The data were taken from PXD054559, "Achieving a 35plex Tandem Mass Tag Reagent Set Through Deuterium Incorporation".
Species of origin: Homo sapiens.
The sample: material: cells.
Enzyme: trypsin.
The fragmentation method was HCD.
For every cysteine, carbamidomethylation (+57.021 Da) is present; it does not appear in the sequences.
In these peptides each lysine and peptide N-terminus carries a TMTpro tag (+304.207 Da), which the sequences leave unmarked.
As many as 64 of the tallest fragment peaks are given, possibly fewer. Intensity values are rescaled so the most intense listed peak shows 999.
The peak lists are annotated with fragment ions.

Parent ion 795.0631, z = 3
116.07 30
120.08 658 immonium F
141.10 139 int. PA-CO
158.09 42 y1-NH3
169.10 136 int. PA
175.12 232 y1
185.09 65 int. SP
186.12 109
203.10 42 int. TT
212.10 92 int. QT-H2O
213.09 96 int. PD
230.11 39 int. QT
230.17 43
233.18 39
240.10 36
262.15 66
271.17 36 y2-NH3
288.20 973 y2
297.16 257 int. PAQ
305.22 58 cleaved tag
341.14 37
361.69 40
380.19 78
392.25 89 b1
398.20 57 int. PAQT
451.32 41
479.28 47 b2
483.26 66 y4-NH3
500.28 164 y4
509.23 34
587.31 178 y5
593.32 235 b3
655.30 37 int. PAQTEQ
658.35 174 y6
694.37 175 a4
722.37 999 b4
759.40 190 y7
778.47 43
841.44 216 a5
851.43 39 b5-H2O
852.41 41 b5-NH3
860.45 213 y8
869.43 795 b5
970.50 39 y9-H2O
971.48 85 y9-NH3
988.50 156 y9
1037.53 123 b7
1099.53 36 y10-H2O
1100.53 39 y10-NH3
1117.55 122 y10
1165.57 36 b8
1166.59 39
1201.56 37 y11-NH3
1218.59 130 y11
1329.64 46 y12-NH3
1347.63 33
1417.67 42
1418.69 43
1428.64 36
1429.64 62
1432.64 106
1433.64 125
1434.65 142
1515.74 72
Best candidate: SSNEFPAQTEQTTASPDIR (99%)
Precursor error: +2.1 ppm; Bond coverage: 16 of 18; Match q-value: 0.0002; Protein: Discoidin, CUB and LCCL domain-containing protein 2 (DCBLD2, Q96PD2); Species: Homo sapiens; Order not fixed by the main ion series: P6-A7, P16-D17